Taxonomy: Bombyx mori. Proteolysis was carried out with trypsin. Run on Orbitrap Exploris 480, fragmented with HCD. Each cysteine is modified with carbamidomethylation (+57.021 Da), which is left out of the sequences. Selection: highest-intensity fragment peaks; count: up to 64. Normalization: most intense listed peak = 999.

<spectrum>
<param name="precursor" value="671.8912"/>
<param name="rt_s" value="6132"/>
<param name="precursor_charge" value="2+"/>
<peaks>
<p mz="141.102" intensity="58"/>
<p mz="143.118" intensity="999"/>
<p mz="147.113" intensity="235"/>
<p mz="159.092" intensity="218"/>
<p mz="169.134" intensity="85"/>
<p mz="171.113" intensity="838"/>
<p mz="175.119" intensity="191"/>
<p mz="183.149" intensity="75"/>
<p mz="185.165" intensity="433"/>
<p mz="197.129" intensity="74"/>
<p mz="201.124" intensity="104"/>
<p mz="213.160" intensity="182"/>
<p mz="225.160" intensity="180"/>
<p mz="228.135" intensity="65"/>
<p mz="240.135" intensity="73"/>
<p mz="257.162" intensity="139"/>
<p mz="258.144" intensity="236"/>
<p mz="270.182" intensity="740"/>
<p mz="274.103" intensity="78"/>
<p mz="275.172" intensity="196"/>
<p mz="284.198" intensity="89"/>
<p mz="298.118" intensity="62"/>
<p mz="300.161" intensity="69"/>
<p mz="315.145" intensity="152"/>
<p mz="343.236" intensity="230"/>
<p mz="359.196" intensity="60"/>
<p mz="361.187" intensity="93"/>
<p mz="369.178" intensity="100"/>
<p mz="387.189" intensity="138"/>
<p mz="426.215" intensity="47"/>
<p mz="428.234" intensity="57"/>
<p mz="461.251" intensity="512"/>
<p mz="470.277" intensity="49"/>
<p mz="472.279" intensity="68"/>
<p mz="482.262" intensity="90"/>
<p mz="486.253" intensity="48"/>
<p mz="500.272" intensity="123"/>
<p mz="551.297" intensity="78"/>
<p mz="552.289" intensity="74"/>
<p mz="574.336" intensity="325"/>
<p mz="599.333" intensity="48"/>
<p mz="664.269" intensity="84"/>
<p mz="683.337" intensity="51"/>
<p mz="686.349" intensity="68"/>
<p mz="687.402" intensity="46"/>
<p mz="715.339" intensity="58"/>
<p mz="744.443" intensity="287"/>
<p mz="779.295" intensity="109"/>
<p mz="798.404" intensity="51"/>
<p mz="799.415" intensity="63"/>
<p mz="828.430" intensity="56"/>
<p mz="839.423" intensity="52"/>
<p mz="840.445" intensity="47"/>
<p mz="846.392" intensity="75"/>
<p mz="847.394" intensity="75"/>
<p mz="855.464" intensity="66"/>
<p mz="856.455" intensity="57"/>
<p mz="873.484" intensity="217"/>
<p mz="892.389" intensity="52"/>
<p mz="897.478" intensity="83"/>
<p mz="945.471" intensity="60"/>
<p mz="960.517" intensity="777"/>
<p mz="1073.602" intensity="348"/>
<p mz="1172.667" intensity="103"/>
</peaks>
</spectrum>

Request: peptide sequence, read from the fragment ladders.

The precursor's neutral mass is 1341.768 Da, given m/z 671.8912 and charge 2+.

Start at 19.018 (water plus a proton) and follow the y series from the C-terminus:
y1 147.113: +128.095 = K
y2 275.172: +128.059 = Q
y3 461.251: +186.079 = W
y4 574.336: +113.085 = L/I
y6 744.443: +170.107 = a gap that may be A + V, or G + L/I (this step gives no order)
y7 873.484: +129.041 = E
y8 960.517: +87.033 = S
y9 1073.602: +113.085 = L/I
y10 1172.667: +99.065 = V
From the last y ion to the whole peptide (MH+): 170.11 = a gap that may be A + V, or G + L/I (this step gives no order)

b ions, from the N-terminus, starting at a proton (1.007):
b2 171.113: +170.106 = a gap that may be A + V, or G + L/I (this step gives no order)
b3 270.182: +99.069 = V

Putting the steps together: [gap 170.106]VLSE[gap 170.107]LWQK. This is not a full sequence. Any L could be I.

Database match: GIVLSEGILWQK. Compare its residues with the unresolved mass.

170.106: GI, 170.106 by calculation
170.107: GI, 170.106 by calculation
Total: 1341.766 Da calculated, 1341.768 Da from the precursor.

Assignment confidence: 0.99
Fragment ions: 143.118 (a2+), 171.113 (b2+), 960.517 (y8+), 270.182 (b3+), 461.251 (y3+), 185.165 (internal IV-CO), 1073.602 (y9+), 574.336 (y4+), 744.443 (y6+), 258.144 (y2-NH3+), 147.113 (y1+), 159.092 (immonium W), 873.484 (y7+), 275.172 (y2+), 213.160 (internal IV), 315.145 (internal WQ), 257.162 (y2-H2O+), 387.189 (internal LSEG), 201.124 (internal LS), 1172.667 (y10+), 284.198 (internal GIL), 274.103 (internal SEG), 856.455 (y7-NH3+), 470.277 (internal GILW)